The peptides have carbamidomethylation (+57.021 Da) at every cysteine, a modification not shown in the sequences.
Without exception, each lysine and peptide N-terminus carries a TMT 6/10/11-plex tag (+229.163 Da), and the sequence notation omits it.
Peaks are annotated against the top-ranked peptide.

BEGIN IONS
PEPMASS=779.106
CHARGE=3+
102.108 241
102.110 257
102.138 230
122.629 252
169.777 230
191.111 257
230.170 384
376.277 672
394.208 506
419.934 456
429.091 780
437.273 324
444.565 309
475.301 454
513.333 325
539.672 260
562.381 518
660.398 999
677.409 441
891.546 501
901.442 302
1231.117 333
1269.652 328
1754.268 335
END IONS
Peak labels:
376.277 → y1 +K
562.381 → y3 +SV
677.409 → y4 +D
891.546 → y6 +TI
660.398 → b4
437.273 → y6-H2O^2
230.170 → whole tag
Candidates:
#1 LM(+15.99)AVPNLSMLETIDSVK [very likely, 90%]
Calculated mass: 2334.2944 Da
Bonds covered: 5 of 16
Taxon: Rattus norvegicus
Neutral mass: 2334.296 Da
Order not fixed by the main ion series: L1-V4, P5-E11, T12-I13, S15-V16

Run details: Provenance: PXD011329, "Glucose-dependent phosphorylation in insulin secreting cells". Source species: Rattus norvegicus. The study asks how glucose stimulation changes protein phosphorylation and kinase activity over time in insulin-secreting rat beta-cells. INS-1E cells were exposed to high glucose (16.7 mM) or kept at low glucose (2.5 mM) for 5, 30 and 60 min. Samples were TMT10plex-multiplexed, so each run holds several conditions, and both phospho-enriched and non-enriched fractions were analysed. Experimental condition: strain: INS-1E; material: cell lysate; medium: Krebs-Ringer bicarbonate HEPES buffer; multiplexed conditions: high glucose 16.7 mM and low glucose 2.5 mM at 5, 30 and 60 min. Peptides were generated by digestion with trypsin. For these measurements the instrument was LTQ Orbitrap Elite.